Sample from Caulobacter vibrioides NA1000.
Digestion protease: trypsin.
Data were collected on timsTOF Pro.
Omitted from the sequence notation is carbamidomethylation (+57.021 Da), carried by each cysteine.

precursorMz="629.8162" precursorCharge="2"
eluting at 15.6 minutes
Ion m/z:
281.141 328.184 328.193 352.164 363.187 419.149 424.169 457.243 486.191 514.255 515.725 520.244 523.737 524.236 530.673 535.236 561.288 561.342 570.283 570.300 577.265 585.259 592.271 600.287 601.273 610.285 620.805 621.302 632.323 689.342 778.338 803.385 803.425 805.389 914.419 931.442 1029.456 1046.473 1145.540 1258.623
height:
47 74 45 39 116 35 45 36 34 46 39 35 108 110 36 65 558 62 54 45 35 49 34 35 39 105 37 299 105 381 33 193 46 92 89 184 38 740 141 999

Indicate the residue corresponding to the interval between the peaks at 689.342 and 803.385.
They sit 114.043 apart, and that matches asparagine (N) (residue mass 114.043).

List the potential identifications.
LVDQNGAPTSEK
Probability correct: 0.99

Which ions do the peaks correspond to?
y3 363.19
y5 561.29
y6 632.32
y7 689.34
y8 803.39
y9 931.44
y10 1046.47
y10++ 523.74
y11 1145.54
b3 328.18
b5 570.28
y9-NH3 914.42
y10-NH3 1029.46
b6-NH3 610.29
precursor-H2O++ 620.81
precursor-NH3++ 621.30
precursor 1258.62
y10++ 13C 524.24

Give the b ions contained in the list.
b3 and b5.

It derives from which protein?
SCO1/SenC family protein (CCNA_00249, A0A0H3C446), residues 43 to 54.

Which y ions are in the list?
y3, y5, y6, y7, y8, y9, y10 and y11.

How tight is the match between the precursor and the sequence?
Since the calculated m/z is 629.8173, the error works out to -1.8 ppm.